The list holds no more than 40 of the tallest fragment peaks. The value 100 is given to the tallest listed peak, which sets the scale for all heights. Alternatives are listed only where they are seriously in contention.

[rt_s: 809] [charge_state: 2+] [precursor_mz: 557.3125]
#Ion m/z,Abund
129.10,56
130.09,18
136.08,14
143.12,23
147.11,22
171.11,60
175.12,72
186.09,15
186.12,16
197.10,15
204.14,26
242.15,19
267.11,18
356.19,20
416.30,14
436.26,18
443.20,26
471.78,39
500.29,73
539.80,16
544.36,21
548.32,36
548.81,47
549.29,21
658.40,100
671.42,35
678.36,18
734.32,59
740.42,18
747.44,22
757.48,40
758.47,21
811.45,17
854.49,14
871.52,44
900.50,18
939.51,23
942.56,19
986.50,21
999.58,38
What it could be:
1) GRNDLLAAQR (90%)
PTMs: none
Elemental formula: C45H80N18O15
Mass error: +4.8 ppm
Explained intensity: 25%
Source protein: UvrABC system protein B (uvrB, A0A4P6HKY5)
Position in protein: 274-283
Stretches of unproven order: G1-R2, N3-D4, L5-A7
Annotation: 175.12 [y1], 548.81 [p-NH3^2], 548.32 [p-H2O^2], 671.42 [y6], 443.20 [b4], 939.51 [b9], 740.42 [b7], 900.50 [y8], 811.45 [b8], 197.10 [b2-NH3]
Further peaks fit a co-eluting peptide: LGANVNQLKR, 2+, precursor 556.83. Ions: 171.11 [b2], 242.15 [b3], 356.19 [b4], 416.30 [y3], 544.36 [y4], 658.40 [y5], 757.48 [y6], 871.52 [y7], 942.56 [y8], 999.58 [y9]

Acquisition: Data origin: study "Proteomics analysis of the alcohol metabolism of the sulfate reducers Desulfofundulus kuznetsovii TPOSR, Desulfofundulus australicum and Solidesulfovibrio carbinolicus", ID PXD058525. Sample details: material: cells; genotype: wild type; treatment: electron donor: methanol; dose: 20 mM; medium: sulfate basal medium with cobalt and vitamin B12; time: mid-exponential phase. Protein digestion was performed with trypsin. Recorded with HCD fragmentation (instrument: Orbitrap Exploris 480).